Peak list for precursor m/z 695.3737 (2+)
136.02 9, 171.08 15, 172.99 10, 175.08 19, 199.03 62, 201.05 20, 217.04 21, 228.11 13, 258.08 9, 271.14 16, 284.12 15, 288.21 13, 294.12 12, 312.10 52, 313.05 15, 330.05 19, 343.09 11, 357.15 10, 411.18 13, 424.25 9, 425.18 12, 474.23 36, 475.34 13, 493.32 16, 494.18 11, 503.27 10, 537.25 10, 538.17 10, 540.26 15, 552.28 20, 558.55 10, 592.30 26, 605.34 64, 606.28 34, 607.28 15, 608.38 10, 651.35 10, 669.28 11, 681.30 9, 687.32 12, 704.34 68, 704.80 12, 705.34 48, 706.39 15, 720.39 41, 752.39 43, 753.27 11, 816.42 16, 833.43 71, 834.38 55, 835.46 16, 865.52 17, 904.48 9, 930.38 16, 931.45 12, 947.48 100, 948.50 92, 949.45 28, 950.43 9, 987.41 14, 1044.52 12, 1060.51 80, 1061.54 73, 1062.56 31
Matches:
1. ESILNEVMSVIR, secure
Error: -0.4 ppm; Explained intensity: 47%; Bond coverage: 9 of 11; Source protein: Response regulator receiver modulated serine phosphatase with GAF sensor (Tery_4817, Q10VG0); Position in protein: 144-155; Protein's organism: Trichodesmium erythraeum; Precursor neutral mass: 1388.733 Da; Order not fixed by the main ion series: E1-S2, S9-V10
Fragment annotation: 175.08 = y1, 288.21 = y2, 474.23 = y4, 605.34 = y5, 704.34 = y6, 833.43 = y7, 947.48 = y8, 1060.51 = y9, 217.04 = b2, 330.05 = b3, 271.14 = y2-NH3, 816.42 = y7-NH3, 930.38 = y8-NH3, 199.03 = b2-H2O, 312.10 = b3-H2O, 425.18 = b4-H2O, 540.26 = b5-NH3, 669.28 = b6-NH3, 475.34 = y4 13C, 606.28 = y5 13C, 931.45 = y8-NH3 13C

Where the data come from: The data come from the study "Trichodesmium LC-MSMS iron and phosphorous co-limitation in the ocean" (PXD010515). Taxon: Trichodesmium erythraeum IMS101. Sample details: strain: IMS101. Digestion: trypsin. Measured on Orbitrap Fusion. MS2 resolution: low (0.5 m/z tolerance).